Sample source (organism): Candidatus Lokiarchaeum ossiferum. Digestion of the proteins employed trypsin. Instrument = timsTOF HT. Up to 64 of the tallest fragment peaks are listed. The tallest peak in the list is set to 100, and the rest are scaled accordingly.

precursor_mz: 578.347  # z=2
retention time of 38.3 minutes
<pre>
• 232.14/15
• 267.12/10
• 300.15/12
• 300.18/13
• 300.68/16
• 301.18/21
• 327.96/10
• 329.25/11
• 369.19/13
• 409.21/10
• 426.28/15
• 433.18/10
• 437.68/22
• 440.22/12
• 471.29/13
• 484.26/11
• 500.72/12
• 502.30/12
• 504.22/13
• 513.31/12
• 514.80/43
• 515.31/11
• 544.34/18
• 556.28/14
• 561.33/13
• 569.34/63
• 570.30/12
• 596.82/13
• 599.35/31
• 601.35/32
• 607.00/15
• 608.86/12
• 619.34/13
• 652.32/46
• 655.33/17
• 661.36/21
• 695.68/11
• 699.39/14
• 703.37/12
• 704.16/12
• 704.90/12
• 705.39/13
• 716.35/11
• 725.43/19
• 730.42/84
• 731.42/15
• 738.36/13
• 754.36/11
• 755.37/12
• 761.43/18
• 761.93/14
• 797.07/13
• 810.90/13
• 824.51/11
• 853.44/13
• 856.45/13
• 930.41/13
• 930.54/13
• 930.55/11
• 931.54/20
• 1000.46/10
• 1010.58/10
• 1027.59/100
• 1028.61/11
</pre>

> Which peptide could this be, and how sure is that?
KPSIWLVGGAK
Certainty: very strong, 99%

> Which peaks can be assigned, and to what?
1027.59 y10
730.42 y7
569.34 precursor-18(2+)
725.43 b6
544.34 y6
426.28 b4
930.54 y9
824.51 b7
1010.58 y10-17

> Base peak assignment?
m/z 1027.59, ion y10, the last 10 residues (PSIWLVGGAK), charge 1+.